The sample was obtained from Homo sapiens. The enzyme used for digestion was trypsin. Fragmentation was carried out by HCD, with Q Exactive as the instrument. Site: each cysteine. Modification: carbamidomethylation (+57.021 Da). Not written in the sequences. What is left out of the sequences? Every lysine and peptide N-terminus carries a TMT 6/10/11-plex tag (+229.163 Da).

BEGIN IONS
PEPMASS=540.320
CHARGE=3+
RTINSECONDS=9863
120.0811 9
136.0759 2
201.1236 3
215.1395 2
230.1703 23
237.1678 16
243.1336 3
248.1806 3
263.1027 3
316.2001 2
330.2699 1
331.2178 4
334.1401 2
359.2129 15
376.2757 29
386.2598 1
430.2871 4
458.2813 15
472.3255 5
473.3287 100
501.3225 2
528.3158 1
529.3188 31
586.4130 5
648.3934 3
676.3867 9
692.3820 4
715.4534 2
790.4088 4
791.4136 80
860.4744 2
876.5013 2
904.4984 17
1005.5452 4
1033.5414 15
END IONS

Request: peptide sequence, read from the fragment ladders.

Precursor m/z = 540.320, charge = 3+, neutral mass = 1617.938 Da.

y ladder, starting at 19.018 for water plus a proton, read from the C-terminus:
y1 376.2757: +357.2579 = K(+229.16)
y2 473.3287: +97.0530 = P
y3 586.4130: +113.0843 = L/I
y4 715.4534: +129.0404 = E
Step from the last y ion to MH+: 903.49 = a stretch of undetermined residues

Start at 1.007 (a proton) and follow the b series from the N-terminus:
b1 359.2129: +358.2056 = E with the terminal +229.16
b2 458.2813: +99.0684 = V
b3 529.3188: +71.0375 = A
b4 676.3867: +147.0679 = F
b5 791.4136: +115.0269 = D
b6 904.4984: +113.0848 = L/I
b7 1033.5414: +129.0430 = E
MH+ less water exceeds the last b ion by 567.39, corresponding to a stretch of undetermined residues

Matched to EVAFDLEIPK, 1617.938 Da calc. The masses do not tell L from I, so that choice is not read from the ladders.

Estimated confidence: 99%
Peak labels: 376.2757 -> y1, 473.3287 -> y2, 237.1678 -> y2²⁺, 586.4130 -> y3, 715.4534 -> y4, 359.2129 -> b1, 458.2813 -> b2, 529.3188 -> b3, 676.3867 -> b4, 791.4136 -> b5, 904.4984 -> b6, 1033.5414 -> b7, 331.2178 -> a1, 430.2871 -> a2, 501.3225 -> a3, 648.3934 -> a4, 876.5013 -> a6, 1005.5452 -> a7, 215.1395 -> LE-CO internal, 243.1336 -> LE internal, 263.1027 -> FD internal, 334.1401 -> AFD internal, 120.0811 -> imm F, 230.1703 -> intact tag